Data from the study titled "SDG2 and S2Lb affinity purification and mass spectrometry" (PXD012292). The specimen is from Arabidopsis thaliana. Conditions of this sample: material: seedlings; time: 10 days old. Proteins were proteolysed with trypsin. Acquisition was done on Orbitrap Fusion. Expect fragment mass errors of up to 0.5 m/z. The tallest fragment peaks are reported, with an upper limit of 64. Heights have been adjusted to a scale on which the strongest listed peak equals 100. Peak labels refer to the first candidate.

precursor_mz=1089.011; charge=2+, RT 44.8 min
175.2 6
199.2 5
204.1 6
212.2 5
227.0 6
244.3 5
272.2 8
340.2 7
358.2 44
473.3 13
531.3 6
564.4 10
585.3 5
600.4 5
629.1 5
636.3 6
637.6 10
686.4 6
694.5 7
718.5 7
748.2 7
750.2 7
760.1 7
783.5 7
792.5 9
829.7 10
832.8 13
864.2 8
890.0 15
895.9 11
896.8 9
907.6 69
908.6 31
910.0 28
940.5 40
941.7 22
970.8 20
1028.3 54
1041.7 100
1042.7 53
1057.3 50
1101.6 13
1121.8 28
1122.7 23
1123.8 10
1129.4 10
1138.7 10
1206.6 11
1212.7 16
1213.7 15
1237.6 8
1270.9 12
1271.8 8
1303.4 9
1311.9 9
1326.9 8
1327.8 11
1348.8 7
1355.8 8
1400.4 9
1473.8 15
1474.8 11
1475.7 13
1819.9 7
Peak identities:
358.2 y3
473.3 y4
636.3 y5
1101.6 y10
832.8 y15²⁺
175.2 b2
272.2 b3
1355.8 b13
1819.9 b17
340.2 y3-H2O
718.5 y6-NH3
1129.4 b11-H2O
Match: SSPELTNM(+15.99)LSAAHSVYDPNK 0.90
Modifications: oxidation on M8
Molecular formula: C92H145N25O34S
Intensity explained: 14%